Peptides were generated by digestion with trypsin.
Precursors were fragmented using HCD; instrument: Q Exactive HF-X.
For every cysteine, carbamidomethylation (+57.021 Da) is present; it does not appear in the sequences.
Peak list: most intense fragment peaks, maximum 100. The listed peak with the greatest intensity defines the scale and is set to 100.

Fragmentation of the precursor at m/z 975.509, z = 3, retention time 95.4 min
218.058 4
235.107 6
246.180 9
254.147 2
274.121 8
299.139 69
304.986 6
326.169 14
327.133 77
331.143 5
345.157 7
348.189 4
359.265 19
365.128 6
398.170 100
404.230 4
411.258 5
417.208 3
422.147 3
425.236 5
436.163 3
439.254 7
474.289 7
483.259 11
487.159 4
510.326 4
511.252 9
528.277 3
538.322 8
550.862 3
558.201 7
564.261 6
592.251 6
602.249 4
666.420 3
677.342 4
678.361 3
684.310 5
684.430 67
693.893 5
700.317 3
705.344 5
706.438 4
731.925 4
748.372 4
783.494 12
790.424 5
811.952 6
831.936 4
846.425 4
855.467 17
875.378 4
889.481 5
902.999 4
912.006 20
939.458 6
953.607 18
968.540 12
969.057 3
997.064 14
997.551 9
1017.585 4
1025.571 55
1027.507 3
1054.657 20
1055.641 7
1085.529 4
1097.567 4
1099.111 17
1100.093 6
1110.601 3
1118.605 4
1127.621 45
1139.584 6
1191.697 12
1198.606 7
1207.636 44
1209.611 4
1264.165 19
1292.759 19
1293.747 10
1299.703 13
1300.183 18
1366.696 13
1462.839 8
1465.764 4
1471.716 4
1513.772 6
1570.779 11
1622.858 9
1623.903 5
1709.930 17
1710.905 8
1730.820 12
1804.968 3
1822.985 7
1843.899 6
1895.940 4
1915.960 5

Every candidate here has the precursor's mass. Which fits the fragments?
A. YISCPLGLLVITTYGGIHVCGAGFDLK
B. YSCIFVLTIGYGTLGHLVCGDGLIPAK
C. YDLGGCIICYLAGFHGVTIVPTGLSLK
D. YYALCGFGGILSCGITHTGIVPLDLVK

The answer is YYALCGFGGILSCGITHTGIVPLDLVK, option D.

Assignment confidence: very strong, 99%
Marked peaks:
218.058	internal CG
235.107	internal YA
246.180	y2
274.121	internal LC
299.139	a2
326.169	internal PLD
327.133	b2
331.143	internal LCG
345.157	internal ALC
348.189	internal YAL
359.265	y3
365.128	internal CGF
398.170	b3
422.147	internal CGFG
425.236	internal VPLD
439.254	internal PLDL
474.289	y4
483.259	a4
511.252	b4
538.322	internal PLDLV
666.420	y6-H2O
684.430	y6
731.925	y14 2+
783.494	y7
811.952	y15 2+
855.467	y16 2+
875.378	b7
902.999	y17-H2O 2+
912.006	y17 2+
953.607	y9
968.540	y18 2+
997.064	y19 2+
1025.571	y20 2+
1054.657	y10
1099.111	y21 2+
1118.605	y22-H2O 2+
1127.621	y22 2+
1191.697	y11
1198.606	y23-H2O 2+
1207.636	y23 2+
1264.165	y24 2+
1292.759	y12
1299.703	y25 2+
1462.839	y14
1709.930	y16
1804.968	y17-H2O
1822.985	y17